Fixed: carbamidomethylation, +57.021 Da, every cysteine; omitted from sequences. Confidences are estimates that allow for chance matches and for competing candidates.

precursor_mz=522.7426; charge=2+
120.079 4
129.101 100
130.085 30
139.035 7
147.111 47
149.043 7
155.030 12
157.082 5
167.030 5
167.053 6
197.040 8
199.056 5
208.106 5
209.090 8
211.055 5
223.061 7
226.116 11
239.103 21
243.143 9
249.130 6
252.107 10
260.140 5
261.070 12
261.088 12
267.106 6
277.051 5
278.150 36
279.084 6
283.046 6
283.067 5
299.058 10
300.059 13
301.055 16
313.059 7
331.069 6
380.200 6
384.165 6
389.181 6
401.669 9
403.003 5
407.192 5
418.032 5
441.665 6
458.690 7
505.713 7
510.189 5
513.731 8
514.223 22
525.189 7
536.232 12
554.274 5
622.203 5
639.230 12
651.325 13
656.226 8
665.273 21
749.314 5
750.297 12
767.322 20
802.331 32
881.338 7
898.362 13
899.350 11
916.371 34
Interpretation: KNHEEEMK, confident, 99%
Theoretical neutral mass: 1043.4706 Da
Mass error: +0.1 ppm
Matched intensity: 66%
Bonds covered: 7 of 7
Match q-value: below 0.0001
Neutral mass: 1043.471 Da
Explained peaks: y1 147.111, y2 278.150, y3 407.192, y4 536.232, y5 665.273, y6 802.331, y6^2 401.669, y7 916.371, y7^2 458.690, b2 243.143, b3 380.200, b6 767.322, b6^2 384.165, b7 898.362, y1-18 129.101, y1-17 130.085, y2-18 260.140, y3-18 389.181, y7-17 899.350, b2-17 226.116, b6-18 749.314, b6-17 750.297, b7-17 881.338, precursor-18^2 513.731, precursor-17^2 514.223, NH internal 252.107, EM internal 261.088, HE internal 267.106, NHEE internal 510.189, HEEE internal 525.189

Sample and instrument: Sample from Homo sapiens. Digestion was done with trypsin. Mass spectrometer Q Exactive HF, fragmentation HCD.